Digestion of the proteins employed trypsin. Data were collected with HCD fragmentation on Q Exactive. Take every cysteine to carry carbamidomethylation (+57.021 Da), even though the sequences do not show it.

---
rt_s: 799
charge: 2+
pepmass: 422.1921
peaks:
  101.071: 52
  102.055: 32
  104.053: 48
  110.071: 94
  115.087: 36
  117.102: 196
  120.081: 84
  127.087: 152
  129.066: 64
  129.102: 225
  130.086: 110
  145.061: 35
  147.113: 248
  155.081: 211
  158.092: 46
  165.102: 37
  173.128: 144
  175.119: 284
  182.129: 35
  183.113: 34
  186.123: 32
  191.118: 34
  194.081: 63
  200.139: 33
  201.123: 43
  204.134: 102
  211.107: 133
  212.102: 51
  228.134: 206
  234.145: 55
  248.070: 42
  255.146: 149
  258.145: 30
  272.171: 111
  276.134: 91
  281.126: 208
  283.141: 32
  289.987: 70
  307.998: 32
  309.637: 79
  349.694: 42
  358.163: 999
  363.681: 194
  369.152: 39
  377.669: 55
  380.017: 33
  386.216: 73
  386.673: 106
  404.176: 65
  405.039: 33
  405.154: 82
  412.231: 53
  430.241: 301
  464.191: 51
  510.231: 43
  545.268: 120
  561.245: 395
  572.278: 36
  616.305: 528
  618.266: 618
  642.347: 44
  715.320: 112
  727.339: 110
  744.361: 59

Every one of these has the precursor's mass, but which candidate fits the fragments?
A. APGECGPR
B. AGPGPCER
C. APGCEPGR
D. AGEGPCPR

AGPGPCER (B).

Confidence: near certain, 99%
Assigned peaks: 101.071 a2, 102.055 immonium E, 129.066 b2, 158.092 y1-NH3, 175.119 y1, 212.102 internal-GPG, 255.146 a4, 281.126 y4²⁺, 283.141 b4, 309.637 y5²⁺, 358.163 y6²⁺, 377.669 y7-H2O²⁺, 386.673 y7²⁺, 464.191 y3, 561.245 y4, 618.266 y5, 715.320 y6